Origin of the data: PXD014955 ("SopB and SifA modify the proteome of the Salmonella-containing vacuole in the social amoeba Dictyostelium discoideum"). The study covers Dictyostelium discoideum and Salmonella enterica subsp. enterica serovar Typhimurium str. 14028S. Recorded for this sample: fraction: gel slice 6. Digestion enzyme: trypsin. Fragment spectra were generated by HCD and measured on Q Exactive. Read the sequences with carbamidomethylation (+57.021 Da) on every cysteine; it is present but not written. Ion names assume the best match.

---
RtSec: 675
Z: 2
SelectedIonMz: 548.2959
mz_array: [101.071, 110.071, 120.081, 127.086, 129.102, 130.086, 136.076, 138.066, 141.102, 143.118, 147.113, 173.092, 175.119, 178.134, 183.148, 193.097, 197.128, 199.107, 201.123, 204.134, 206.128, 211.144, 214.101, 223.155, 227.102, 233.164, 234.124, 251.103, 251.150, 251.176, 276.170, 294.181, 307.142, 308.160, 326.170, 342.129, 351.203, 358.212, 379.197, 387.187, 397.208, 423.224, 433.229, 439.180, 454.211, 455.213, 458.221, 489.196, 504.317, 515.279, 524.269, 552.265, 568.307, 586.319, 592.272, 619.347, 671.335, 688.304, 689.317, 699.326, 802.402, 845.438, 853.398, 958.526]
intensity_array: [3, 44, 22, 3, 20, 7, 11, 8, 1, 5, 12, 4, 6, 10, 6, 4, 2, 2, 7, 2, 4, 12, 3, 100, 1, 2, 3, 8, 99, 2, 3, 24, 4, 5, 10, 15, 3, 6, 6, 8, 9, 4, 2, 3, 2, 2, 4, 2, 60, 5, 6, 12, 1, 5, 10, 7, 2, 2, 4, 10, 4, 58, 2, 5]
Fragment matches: 110.071 [imm H] | 120.081 [imm F] | 129.102 [y_1-H2O] | 130.086 [y_1-NH3] | 147.113 [y_1] | 183.148 [internal LP-CO] | 199.107 [internal PQ(deam)-CO] | 211.144 [internal LP] | 223.155 [a_2] | 227.102 [internal PQ(deam)] | 251.150 [b_2] | 276.170 [y_2-H2O] | 294.181 [y_2] | 326.170 [internal DPL] | 342.129 [internal PQ(deam)D] | 358.212 [internal PLF] | 423.224 [y_7++] | 439.180 [internal PQ(deam)DP] | 455.213 [internal LPQ(deam)D] | 504.317 [y_4] | 552.265 [internal PQ(deam)DPL] | 592.272 [b_5] | 619.347 [y_5] | 689.317 [b_6] | 802.402 [b_7] | 845.438 [y_7] | 958.526 [y_8]
Peptide call: HLPQ(deam)DPLFK
Certainty: 0.98
Modified residues: deamidation on Q4; Chemical formula: C52H78N12O14; Monoisotopic mass: 1094.5760 Da; Precursor error: +1.1 ppm; Bonds covered: 7 of 8; From protein: Citrate synthase, mitochondrial (cs, Q553V1); Species: Dictyostelium discoideum; Neutral mass: 1094.577 Da; Residues the ladder does not order: P3-Q4